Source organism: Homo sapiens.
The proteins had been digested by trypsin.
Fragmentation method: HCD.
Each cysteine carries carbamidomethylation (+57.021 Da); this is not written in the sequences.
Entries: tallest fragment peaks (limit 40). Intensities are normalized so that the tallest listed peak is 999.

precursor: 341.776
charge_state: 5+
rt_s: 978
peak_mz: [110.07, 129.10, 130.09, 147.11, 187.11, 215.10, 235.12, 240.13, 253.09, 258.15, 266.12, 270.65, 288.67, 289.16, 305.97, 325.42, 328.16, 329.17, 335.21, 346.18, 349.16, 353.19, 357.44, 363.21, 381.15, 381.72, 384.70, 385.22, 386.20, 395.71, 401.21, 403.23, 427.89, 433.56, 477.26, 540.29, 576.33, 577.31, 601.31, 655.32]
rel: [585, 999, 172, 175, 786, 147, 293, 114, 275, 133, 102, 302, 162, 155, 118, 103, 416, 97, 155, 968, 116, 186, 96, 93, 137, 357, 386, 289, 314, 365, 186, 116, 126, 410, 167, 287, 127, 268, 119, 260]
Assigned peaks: y1 +K 147.11, y3 +QQ 403.23, y4 +H 540.29, y4(2+) 270.65, y5 +D 655.32, y5(2+) 328.16, y6(2+) +I 384.70, b2 +DV 215.10, b5 +KPH 577.31, b5(2+) 289.16, b6(2+) +N 346.18, b7(2+) +V 395.71, y1-H2O 129.10, y1-NH3 130.09, y2-NH3 258.15, y3-H2O 385.22, y3-NH3 386.20, a2 187.11, int PH 235.12, int DH 253.09, int HQ 266.12, int KPH 363.21, int DHQ 381.15, int KPHN 477.26, H immonium 110.07
Plausible peptides: {"DVKPHNVM(ox)IDHQQK": "99%"}
Chemical formula: C72H117N23O23S; Calculated mass: 1703.8413 Da; Matched intensity: 77%; Protein match: Casein kinase II subunit alpha' (CSNK2A2, P19784); Residues: 157-170; Species: Homo sapiens; Residues whose order the peaks leave open: D1-V2, K3-H5